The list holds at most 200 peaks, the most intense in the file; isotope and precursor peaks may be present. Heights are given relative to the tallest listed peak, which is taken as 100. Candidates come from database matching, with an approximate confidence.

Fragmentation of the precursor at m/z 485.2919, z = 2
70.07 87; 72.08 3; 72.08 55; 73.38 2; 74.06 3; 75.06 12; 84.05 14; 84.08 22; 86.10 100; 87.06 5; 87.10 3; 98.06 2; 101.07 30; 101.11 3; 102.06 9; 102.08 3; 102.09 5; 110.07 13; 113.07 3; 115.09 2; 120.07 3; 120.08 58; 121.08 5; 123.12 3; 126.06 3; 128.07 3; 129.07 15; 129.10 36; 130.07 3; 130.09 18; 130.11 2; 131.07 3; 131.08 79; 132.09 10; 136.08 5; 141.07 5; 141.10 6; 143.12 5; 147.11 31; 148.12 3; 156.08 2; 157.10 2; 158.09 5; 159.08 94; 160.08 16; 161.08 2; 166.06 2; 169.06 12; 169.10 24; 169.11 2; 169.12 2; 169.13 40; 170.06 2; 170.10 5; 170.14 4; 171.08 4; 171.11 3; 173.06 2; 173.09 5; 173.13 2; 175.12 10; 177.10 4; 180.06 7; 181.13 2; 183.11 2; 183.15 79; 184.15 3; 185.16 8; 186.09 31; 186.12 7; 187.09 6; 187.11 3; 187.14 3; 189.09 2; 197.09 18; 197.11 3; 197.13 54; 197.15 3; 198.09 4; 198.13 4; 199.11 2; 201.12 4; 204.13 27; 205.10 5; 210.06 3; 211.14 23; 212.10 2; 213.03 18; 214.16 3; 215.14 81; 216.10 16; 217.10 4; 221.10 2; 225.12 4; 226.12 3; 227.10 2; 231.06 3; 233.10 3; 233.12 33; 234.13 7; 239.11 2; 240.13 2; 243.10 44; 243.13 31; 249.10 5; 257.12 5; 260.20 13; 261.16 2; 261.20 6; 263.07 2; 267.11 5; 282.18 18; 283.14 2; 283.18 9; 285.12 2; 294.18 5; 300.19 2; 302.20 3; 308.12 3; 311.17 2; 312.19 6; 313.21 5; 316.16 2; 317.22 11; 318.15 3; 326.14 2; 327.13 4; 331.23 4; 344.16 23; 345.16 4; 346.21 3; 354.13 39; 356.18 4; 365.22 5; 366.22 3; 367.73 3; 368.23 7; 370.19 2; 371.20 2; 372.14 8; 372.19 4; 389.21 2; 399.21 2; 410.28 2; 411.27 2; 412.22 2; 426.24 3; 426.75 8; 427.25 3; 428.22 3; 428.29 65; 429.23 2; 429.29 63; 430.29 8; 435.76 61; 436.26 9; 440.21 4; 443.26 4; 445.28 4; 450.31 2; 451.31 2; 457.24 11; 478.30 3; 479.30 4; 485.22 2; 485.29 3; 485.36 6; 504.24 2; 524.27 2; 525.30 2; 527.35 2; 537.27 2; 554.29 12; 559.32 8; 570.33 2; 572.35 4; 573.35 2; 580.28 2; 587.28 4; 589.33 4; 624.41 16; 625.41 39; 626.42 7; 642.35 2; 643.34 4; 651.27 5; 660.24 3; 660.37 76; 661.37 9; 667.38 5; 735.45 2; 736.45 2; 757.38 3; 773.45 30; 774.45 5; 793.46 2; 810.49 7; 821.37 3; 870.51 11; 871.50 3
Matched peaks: imm. P at 70.07, imm. V at 72.08, imm. T at 74.06, imm. Q-NH3 at 84.05, imm. K-NH3 at 84.08, imm. L/I at 86.10, imm. N at 87.06, imm. L/I 13C at 87.10, imm. Q at 101.07, imm. K at 101.11, imm. Q 13C at 102.08, y1-H2O at 129.10, y1-NH3 at 130.09, y1-H2O 13C at 130.11, y1 at 147.11, y1 13C at 148.12, a2 at 169.13, a2 13C at 170.14, y2-H2O at 186.12, y2-NH3 at 187.11, b2 at 197.13, b2 13C at 198.13, y2 at 204.13, internal PIT-H2O at 294.18, y3-NH3 at 300.19, internal PIT at 312.19, y3 at 317.22, internal PITN at 426.24, y8-H2O^2 at 426.75, y8-H2O^2 13C at 427.25, y8^2 at 435.76, y8^2 13C at 436.26, y4 at 445.28, internal ITNQ at 457.24, precursor^2 at 485.29, b5 at 525.30, internal PITNQ at 554.29, y5 at 559.32, y6-H2O at 642.35, y6-NH3 at 643.34, y6 at 660.37, y6 13C at 661.37, internal PITNQI at 667.38, y7 at 773.45, y7 13C at 774.45, y8 at 870.51
Sequence: VPITNQIGK, 99%
Modifications: none
Elemental formula: C43H76N12O13
Mass error: +3.9 ppm
Matched intensity: 37%
Bond coverage: 8 of 8
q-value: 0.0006
Source protein: Isobutyryl-CoA dehydrogenase, mitochondrial (acdh-9, Q95YB2)
Position in protein: 241-249
Taxon: Caenorhabditis elegans
Residues the ladder does not order: none
Probably co-isolated: SAGQPVPALK (2+), giving b2 at 159.08, b3 at 216.10, y2 at 260.20, y3 at 331.23, b4 at 344.16, y4 at 428.29, y5 at 527.35, y6 at 624.41

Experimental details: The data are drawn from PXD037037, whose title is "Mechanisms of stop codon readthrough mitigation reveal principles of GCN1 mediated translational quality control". Organisms in this study: Caenorhabditis elegans and Homo sapiens. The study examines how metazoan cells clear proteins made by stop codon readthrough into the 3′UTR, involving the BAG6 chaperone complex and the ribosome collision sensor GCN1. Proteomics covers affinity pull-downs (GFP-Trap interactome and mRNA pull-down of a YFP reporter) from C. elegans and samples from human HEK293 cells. Protease used: trypsin. These are HCD spectra acquired on Q Exactive HF.